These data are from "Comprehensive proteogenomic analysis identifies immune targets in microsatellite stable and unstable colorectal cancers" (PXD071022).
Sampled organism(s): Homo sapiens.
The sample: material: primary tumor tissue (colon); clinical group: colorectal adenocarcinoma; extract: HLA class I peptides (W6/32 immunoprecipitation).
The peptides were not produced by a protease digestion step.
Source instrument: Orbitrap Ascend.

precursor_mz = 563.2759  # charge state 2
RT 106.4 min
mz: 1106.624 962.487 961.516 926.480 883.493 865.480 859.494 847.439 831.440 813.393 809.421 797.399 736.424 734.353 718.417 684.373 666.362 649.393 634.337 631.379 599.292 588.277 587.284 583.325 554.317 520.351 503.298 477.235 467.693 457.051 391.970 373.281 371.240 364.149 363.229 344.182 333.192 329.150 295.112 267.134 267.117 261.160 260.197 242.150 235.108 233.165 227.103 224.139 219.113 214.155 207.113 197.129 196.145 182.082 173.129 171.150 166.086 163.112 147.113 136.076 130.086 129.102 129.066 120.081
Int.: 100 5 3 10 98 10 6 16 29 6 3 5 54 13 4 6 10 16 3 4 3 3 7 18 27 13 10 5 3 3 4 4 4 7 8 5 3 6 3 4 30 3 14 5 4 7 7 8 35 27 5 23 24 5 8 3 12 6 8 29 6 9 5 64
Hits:
  YMFGKGIYF [99%]
Modified residues: none
Bonds covered: 5 of 8
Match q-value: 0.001
Residues whose order the peaks leave open: G4-I7
Fragment ions: 120.081 = immonium F, 136.076 = immonium Y, 166.086 = y1, 267.117 = a2, 295.112 = b2, 329.150 = y2, 333.192 = int(FGK), 684.373 = y6, 797.399 = b7, 831.440 = y7, 962.487 = y8
Likely interfering peptide: QIFSEFLLK/2 at m/z 562.82, with 147.113 = y1, 242.150 = b2, 260.197 = y2, 373.281 = y3, 520.351 = y4, 649.393 = y5, 736.424 = y6, 883.493 = y7